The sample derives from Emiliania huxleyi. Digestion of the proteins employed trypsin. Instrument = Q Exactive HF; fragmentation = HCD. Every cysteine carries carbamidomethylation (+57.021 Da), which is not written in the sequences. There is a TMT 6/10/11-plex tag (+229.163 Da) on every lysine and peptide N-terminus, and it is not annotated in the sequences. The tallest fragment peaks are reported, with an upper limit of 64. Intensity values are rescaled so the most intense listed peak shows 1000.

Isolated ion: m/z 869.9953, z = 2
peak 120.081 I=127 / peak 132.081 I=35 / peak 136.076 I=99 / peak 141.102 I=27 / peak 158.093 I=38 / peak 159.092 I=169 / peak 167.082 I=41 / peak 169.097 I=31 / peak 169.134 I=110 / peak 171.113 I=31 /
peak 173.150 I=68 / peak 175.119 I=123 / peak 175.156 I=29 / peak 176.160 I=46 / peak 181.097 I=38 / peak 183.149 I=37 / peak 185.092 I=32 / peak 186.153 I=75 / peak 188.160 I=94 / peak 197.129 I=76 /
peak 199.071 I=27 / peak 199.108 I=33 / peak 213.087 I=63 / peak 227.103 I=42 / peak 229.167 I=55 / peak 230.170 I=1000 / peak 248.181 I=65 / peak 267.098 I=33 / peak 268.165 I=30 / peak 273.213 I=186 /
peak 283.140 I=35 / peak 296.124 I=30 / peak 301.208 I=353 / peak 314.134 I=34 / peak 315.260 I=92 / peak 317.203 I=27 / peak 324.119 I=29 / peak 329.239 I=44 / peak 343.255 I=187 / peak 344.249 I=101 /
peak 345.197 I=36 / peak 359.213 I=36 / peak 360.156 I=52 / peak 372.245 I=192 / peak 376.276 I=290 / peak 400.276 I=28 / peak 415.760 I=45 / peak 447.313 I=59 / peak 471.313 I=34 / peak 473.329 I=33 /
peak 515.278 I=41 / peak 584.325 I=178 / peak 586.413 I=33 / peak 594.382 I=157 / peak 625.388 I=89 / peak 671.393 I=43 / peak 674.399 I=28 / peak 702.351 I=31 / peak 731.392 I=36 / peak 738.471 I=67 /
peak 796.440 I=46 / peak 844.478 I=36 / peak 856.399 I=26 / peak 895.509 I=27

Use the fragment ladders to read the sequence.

Precursor neutral mass is 1737.976 Da (m/z 869.9953, charge state 2+).

Reading from the C-terminal end, the y series starts at water plus a proton (19.018):
y1 376.276: +357.258 = K(+229.16)
y2 447.313: +71.037 = A
y3 594.382: +147.069 = F
y5 796.440: +202.058 = maybe A + M, or D + S; order not shown
y6 895.509: +99.069 = V
Intact peptide (MH+) less the final y ion: 843.47 = a gap, left open

b ladder as read from the N-terminus, with a proton (1.007) as the base:
b1 301.208: +300.201 = A with the terminal +229.16
b2 372.245: +71.037 = A
b4 584.325: +212.080 = maybe D + P; order not shown
b5 731.392: +147.067 = F
b6 844.478: +113.086 = L/I

From these steps alone: AA{212.080}FLV{202.058}FAK. Mass does not tell L from I, so L stands for either.

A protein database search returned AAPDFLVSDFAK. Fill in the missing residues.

PD weighs 212.080, for the gap of 212.080.
SD weighs 202.059, for the gap of 202.058.
The whole peptide comes to 1737.971 Da, against 1737.976 measured.

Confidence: 0.99
Fragment annotation: 120.081 = imm. F; 230.170 = intact tag; 273.213 = a1+; 301.208 = b1+; 344.249 = a2+; 360.156 = int PDF; 372.245 = b2+; 376.276 = y1+; 447.313 = y2+; 584.325 = b4+; 594.382 = y3+; 731.392 = b5+; 796.440 = y5+; 844.478 = b6+; 895.509 = y6+